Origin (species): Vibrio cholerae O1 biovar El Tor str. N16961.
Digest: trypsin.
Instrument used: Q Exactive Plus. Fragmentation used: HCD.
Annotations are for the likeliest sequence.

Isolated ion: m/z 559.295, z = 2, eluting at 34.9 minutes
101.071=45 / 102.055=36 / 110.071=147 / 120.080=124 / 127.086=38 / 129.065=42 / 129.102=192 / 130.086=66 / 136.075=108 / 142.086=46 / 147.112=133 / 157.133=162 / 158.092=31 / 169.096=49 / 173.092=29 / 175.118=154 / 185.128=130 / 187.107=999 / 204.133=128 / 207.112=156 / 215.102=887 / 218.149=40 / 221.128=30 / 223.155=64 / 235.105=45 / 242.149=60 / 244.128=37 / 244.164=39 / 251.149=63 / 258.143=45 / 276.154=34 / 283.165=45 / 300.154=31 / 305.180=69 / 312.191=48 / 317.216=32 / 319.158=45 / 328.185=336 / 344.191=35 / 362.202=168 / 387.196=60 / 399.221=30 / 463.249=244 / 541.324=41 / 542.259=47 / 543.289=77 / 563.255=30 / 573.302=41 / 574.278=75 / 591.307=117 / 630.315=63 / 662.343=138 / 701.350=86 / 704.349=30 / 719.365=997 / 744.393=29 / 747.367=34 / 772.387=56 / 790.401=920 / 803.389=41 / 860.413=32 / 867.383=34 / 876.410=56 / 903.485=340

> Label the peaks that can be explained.
187.107: a2, 719.365: y8, 790.401: y9, 215.102: b2, 903.485: y10, 328.185: b3, 463.249: y5, 129.102: y1-H2O, 362.202: y4, 157.133: internal-LA-CO, 662.343: y7, 147.112: y1, 185.128: internal-LA, 204.133: y2, 591.307: y6, 701.350: y8-H2O, 574.278: y6-NH3, 305.180: y3, 130.086: y1-NH3, 242.149: internal-LAG, 772.387: y9-H2O, 101.071: imm Q, 129.065: internal-AG, 573.302: y6-H2O, 344.191: y4-H2O, 399.221: b4

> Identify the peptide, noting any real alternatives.
DVLAGAQTGTGK
Probability correct: 99%

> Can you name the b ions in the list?
b2, b3 and b4.

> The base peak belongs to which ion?
m/z 187.107 is assigned as a2, that is, the first 2 residues (DV), charge 1+, minus CO.